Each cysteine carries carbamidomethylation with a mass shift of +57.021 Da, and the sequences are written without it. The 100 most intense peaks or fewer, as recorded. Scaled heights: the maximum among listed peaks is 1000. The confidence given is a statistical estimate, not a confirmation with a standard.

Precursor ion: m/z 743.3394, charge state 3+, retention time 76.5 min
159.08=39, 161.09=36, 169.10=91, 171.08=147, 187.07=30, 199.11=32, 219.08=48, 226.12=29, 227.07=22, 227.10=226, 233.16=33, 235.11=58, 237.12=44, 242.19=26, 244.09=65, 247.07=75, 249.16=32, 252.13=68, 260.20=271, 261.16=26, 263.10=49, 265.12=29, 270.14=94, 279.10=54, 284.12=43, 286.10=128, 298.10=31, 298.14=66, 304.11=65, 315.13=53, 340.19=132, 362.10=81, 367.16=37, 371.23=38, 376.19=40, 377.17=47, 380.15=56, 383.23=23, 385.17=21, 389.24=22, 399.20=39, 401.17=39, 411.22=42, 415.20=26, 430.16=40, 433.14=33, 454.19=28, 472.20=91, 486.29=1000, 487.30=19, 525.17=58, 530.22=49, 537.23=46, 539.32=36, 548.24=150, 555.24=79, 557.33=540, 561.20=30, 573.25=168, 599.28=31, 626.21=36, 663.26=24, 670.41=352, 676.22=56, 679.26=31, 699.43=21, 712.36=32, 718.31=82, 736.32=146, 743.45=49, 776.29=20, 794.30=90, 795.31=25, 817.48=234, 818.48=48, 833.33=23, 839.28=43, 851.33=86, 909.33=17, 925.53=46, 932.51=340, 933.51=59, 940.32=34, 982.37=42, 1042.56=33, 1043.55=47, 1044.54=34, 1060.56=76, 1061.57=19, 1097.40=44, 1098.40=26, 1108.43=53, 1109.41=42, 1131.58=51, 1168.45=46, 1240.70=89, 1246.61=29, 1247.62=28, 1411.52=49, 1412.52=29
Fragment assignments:
159.08 internal DA-CO
161.09 a2
169.10 internal PA
171.08 b2-H2O
187.07 internal DA
199.11 internal PE-CO
219.08 internal DM-CO
227.10 internal PE
233.16 internal FL-CO
235.11 internal DF-CO
237.12 internal TY-CO
242.19 y2-H2O
244.09 internal QD
247.07 internal DM
252.13 internal PAT-H2O
260.20 y2
261.16 internal FL
263.10 internal DF
265.12 internal TY
270.14 internal PAT
279.10 internal YD
286.10 b3-H2O
298.14 internal APE
304.11 b3
315.13 internal DAQ
340.19 internal PEI
362.10 internal DMD
371.23 y3-H2O
376.19 internal DFL
380.15 internal TYD
385.17 internal TDPA
389.24 y3
401.17 b4
411.22 internal LAPE
430.16 internal DAQD
433.14 internal DMDA
454.19 b5-H2O
472.20 b5
486.29 y4
487.30 y4 13C
525.17 internal YDMD
539.32 y5-H2O
548.24 internal PATYD
555.24 b6-H2O
557.33 y5
573.25 b6
670.41 y6
718.31 b7-H2O
736.32 b7
817.48 y7
818.48 y7 13C
833.33 b8-H2O
851.33 b8
932.51 y8
933.51 y8 13C
982.37 b9
1042.56 y9-H2O
1043.55 y9-NH3
1060.56 y9
1061.57 y9 13C
1097.40 b10
1098.40 b10 13C
1168.45 b11
1411.52 b13
1412.52 b13 13C
Top candidate: STDPATYDMDAQDFLAPEIK
How sure: very high, 99%
Calculated mass: 2226.9991 Da
Matched intensity: 83%
Bond coverage: 16 of 19
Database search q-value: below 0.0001
Protein match: Phosphoglucomutase (SMACR_04221, A0A8S8ZTC5)
Protein's organism: Sordaria macrospora
Stretches of unproven order: S1-D3, I19-K20

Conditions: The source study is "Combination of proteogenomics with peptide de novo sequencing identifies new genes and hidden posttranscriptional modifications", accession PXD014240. Sample: Sordaria macrospora. The sample was digested using trypsin.